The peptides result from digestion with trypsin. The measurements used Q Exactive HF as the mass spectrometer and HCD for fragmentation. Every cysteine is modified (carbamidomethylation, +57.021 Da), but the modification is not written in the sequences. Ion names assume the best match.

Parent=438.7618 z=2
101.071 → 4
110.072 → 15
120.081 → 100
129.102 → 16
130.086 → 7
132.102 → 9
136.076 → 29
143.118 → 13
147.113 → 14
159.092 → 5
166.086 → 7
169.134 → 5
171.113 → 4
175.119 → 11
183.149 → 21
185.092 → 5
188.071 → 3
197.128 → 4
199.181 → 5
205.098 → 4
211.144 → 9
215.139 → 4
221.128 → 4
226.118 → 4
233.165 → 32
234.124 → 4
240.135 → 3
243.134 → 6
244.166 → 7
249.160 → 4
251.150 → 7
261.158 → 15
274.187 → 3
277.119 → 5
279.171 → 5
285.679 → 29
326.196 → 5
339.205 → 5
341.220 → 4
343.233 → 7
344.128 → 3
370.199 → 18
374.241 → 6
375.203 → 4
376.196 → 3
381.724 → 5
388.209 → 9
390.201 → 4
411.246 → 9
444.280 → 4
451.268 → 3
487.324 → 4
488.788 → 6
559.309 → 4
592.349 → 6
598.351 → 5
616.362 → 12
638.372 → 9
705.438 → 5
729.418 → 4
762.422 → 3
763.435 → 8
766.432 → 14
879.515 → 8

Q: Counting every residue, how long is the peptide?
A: Length: 7 residues.

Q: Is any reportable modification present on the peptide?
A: No, none to report.

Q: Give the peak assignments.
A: {"y1 +K": 147.113, "y3 +LN": 374.241, "y4 +I": 487.324, "y4++": 244.166, "y6 +FE": 763.435, "b2 +IF": 261.158, "b3 +E": 390.201, "b5 +IL": 616.362, "y1-H2O": 129.102, "y1-NH3": 130.086, "b5-H2O": 598.351, "a2": 233.165, "int(ILN)": 341.220, "F immonium": 120.081}

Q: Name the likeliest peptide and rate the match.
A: IFEILNK 99%

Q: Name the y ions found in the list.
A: y1, y3, y4 and y6.

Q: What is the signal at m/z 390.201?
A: What appears at m/z 390.201 is b3, namely the first 3 residues (IFE), charge 1+.

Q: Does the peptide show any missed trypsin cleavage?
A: Zero.